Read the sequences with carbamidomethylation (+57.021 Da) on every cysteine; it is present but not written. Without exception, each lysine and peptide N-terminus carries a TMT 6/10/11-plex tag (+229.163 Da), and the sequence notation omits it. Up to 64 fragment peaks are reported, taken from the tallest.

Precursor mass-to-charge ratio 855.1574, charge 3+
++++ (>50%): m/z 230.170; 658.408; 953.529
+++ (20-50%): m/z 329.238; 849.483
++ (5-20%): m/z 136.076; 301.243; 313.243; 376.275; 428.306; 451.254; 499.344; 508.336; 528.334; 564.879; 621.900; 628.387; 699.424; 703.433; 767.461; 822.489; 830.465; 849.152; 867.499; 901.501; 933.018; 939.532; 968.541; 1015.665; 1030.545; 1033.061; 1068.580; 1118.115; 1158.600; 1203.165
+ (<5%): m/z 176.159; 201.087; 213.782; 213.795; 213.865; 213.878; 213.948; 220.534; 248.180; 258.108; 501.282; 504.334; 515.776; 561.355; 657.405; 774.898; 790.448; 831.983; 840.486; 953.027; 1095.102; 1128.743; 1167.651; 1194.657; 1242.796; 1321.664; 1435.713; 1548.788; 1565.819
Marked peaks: [(658.408, "y4"), (953.529, "b13++"), (230.170, "whole tag"), (329.238, "b1"), (849.483, "prec-NH3+++"), (428.306, "b2"), (376.275, "y1"), (699.424, "b5"), (1118.115, "y16++"), (628.387, "b4"), (301.243, "a1"), (1068.580, "y15++"), (830.465, "b6"), (1015.665, "y5"), (508.336, "y5++"), (1030.545, "b8"), (767.461, "y9++"), (849.152, "prec-H2O+++"), (621.900, "y7++"), (564.879, "y6++"), (499.344, "b3"), (901.501, "b7"), (968.541, "y13++"), (703.433, "y8++"), (1158.600, "b9"), (867.499, "y11++"), (136.076, "imm(Y)"), (1033.061, "y14++"), (933.018, "y12++"), (831.983, "y10++"), (561.355, "y3"), (1242.796, "y7"), (1548.788, "b12"), (201.087, "int AE"), (1435.713, "b11"), (1128.743, "y6"), (504.334, "y2"), (1321.664, "b10"), (258.108, "int EQ")]
Match: VVAEAMAEQYNLKPGQK (very high, 99%)
Calculated monoisotopic mass: 2562.4448 Da | Intensity explained: 82% | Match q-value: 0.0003 | Protein match: SAM-dependent methyltransferase (DQK91_07725, A0A6P1ZKL2) | Taxon: Oceanidesulfovibrio marinus

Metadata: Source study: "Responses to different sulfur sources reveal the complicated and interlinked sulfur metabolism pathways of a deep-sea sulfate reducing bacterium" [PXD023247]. Sample source (organism): Oceanidesulfovibrio marinus. Proteins were cut into peptides with trypsin. The instrument was Q Exactive Plus, and the fragmentation method was HCD.